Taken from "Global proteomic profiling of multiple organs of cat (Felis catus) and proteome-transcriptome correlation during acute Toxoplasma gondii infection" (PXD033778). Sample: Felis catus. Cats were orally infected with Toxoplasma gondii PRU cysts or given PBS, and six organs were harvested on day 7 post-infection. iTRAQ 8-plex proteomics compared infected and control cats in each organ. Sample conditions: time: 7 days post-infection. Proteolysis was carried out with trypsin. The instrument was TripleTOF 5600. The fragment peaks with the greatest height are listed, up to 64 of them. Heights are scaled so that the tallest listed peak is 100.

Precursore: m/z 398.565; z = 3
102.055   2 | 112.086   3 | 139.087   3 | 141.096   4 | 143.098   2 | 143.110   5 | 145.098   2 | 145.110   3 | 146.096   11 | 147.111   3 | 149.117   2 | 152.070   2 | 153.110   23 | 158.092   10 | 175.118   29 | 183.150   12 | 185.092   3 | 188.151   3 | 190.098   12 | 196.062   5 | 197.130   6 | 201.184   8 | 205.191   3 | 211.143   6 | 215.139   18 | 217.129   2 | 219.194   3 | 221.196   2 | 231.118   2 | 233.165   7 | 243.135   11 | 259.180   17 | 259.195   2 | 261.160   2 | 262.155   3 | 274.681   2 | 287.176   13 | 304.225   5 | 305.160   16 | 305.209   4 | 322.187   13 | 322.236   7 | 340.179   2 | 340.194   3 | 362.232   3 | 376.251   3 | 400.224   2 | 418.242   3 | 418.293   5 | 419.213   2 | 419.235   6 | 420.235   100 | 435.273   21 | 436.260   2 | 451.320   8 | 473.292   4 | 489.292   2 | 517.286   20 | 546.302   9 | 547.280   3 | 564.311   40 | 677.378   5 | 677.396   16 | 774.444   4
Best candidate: [iTRAQ8plex]-DPLELFR
Estimated probability: 99%
Could also be: -
Intensity explained: 58%
Bonds covered: 6 of 6
Protein's organism: Felis catus
Neutral mass: 1192.673 Da
Stretches of unproven order: none
Ions assigned: immonium E = 102.055, immonium R-17 = 112.086, y1-17 = 158.092, y1 = 175.118, internal PL-28 = 183.150, internal PL = 211.143, internal LF-28 = 233.165, internal LF = 261.160, y2-17 = 305.160, tag ion = 305.209, y2 = 322.187, y3-17 = 418.242, b1 = 420.235, y3 = 435.273, a2 = 489.292, b2 = 517.286, y4-18 = 546.302, y4-17 = 547.280, y4 = 564.311, y5 = 677.396, y6 = 774.444